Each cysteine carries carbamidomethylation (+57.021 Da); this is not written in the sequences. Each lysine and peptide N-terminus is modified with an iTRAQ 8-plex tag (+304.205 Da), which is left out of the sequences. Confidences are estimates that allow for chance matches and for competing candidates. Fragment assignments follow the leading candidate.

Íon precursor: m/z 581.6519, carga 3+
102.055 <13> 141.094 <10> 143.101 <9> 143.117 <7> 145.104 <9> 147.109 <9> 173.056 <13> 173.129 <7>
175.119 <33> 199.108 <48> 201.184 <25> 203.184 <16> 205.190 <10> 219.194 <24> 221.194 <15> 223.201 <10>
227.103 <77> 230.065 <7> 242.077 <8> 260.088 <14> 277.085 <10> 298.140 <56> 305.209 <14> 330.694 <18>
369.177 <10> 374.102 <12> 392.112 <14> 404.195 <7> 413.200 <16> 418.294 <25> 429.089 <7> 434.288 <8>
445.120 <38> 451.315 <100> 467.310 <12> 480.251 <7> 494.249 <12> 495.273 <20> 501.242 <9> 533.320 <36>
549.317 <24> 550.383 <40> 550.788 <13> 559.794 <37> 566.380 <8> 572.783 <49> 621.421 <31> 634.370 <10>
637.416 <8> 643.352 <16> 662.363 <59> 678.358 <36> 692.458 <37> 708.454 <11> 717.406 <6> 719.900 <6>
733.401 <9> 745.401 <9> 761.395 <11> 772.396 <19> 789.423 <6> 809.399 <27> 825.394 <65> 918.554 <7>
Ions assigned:
y(1)+ 451.315
y(2)+ 550.383
y(3)+ 621.421
y(4)+ 692.458
y(6)+ 918.554
b(1)+ 418.294
b(2)+ 533.320
b(3)+ 662.363
b(4)+ 825.394
y(1)-NH3+ 434.288
a(3)+ 634.370
int PEA 298.140
int PEAA 369.177
E immonium 102.055
tag ion 305.209
Hits:
* IDEM(diox)PEAAVK, probability 90%
Chemical formula: C61[13C]14H127N17[15N]2O25S | Theoretical neutral mass: 1741.9382 Da | Matched intensity: 38% | Bonds covered: 8 of 9 | Protein match: Hepatoma-derived growth factor (Hdgf, Q8VHK7) | Position in protein: 30-39 | Observed mass: 1741.934 Da

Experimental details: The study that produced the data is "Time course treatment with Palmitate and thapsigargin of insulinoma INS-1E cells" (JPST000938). The sample comes from Rattus rattus. Experimental condition: material: INS-1E insulinoma cells; strain: INS-1E. Protein cleavage by trypsin. The spectra come from LTQ Orbitrap Velos, and fragmentation was by HCD.